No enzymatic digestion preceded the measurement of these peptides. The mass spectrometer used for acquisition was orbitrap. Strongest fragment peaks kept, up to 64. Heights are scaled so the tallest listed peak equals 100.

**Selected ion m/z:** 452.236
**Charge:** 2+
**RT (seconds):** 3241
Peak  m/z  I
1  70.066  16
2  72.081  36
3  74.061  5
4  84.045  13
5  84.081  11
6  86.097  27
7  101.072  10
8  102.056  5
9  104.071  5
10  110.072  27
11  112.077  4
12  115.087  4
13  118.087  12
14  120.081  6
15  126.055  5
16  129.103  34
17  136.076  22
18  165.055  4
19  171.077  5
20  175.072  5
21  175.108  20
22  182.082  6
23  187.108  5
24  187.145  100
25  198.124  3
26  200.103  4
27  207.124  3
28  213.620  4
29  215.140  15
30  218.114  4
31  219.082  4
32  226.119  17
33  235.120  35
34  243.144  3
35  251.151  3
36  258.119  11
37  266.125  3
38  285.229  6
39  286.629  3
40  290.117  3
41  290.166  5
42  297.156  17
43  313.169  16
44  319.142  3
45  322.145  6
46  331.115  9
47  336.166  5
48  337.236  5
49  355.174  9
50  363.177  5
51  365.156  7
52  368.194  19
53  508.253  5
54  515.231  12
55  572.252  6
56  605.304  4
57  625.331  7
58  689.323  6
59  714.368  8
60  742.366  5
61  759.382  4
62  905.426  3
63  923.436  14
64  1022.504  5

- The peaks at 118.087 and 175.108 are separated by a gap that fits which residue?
  That is a gap of 57.021, so it matches glycine (G) (residue mass 57.021).

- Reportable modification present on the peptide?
  Yes, it carries oxidation on M7.

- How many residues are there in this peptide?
  A total of 9 residues.

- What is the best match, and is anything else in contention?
  1. TLPQAAM(ox)GV [0.99]

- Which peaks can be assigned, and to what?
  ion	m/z
a2	187.145
V immonium	72.081
L/I immonium	86.097
y2	175.108
PQAA internal	368.194
PQA internal	297.156
P immonium	70.066
b2	215.140
Q-NH3 immonium	84.045
y1	118.087
PQAAM(ox) internal	515.231
Q immonium	101.072
y7-CH4SO	625.331
y3	322.145
PQAAM(ox)G internal	572.252
a1	74.061
AAM(ox) internal	290.117

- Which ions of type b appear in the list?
  b2.

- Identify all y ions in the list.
  y1, y2 and y3.

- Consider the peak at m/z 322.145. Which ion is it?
  mz=322.145; ion=y3; description=the last 3 residues (MGV), charge 1+

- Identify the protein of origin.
  Kelch domain-containing protein 8B (KLHDC8B, Q8IXV7), residues 112 to 120.